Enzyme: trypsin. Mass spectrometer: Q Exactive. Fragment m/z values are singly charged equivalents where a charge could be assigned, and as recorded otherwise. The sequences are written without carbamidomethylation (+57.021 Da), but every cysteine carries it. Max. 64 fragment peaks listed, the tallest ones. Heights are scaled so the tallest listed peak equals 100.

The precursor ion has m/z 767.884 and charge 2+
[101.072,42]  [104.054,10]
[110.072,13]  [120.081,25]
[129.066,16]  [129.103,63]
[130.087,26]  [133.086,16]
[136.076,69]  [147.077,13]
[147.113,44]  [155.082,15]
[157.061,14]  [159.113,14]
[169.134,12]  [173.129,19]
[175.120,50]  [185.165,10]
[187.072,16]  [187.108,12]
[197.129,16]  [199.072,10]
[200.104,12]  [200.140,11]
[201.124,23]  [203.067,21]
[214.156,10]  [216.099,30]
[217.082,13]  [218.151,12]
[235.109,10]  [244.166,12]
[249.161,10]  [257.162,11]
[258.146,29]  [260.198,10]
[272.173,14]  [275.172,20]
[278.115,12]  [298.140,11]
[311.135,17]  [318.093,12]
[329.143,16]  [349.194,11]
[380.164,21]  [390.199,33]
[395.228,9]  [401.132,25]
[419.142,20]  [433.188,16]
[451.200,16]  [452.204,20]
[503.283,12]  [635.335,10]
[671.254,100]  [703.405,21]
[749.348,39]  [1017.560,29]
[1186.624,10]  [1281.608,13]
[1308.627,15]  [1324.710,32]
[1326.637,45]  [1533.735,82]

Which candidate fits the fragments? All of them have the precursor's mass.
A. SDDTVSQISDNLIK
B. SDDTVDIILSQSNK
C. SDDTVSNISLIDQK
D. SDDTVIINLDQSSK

C fits best. Tally of matched b and y ions: 6 for A, 6 for B, 9 for C and 5 for D.

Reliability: almost certain
Marked peaks: 129.103 [y1-18] | 147.113 [y1] | 101.072 [imm. Q] | 390.199 [y3] | 258.146 [y2-17] | 1017.560 [y9] | 130.087 [y1-17] | 401.132 [b4-18] | 703.405 [y6] | 203.067 [b2] | 419.142 [b4] | 275.172 [y2] | 503.283 [y4] | 318.093 [b3] | 257.162 [y2-18]